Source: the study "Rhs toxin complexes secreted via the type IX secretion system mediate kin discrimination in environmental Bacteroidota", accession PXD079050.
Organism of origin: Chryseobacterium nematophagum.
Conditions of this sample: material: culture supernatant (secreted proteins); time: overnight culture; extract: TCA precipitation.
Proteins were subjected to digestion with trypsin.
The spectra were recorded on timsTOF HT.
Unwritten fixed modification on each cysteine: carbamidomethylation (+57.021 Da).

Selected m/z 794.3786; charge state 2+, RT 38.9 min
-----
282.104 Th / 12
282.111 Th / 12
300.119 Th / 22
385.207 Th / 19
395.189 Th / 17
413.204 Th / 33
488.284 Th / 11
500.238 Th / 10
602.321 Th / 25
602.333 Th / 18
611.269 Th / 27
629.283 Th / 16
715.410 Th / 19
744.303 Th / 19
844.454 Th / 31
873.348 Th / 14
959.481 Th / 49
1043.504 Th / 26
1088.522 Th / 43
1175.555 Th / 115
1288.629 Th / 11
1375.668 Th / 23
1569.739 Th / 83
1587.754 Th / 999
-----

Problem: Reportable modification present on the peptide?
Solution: Nope.

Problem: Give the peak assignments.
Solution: 282.111 is b3-H2O, 300.119 is b3, 385.207 is a4, 395.189 is b4-H2O, 413.204 is b4, 488.284 is y4, 500.238 is b5, 602.321 is y5, 611.269 is b6-H2O, 629.283 is b6, 715.410 is y6, 744.303 is b7, 844.454 is y7, 873.348 is b8, 959.481 is y8, 1088.522 is y9, 1175.555 is y10, 1288.629 is y11, 1375.668 is y12, 1587.754 is parent

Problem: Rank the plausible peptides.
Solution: PDSISEDEINEALR
Confidence: 99%

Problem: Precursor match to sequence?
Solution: We calculate m/z 794.3785, so the error is +0.2 ppm.

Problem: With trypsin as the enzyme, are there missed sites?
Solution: Count: 0.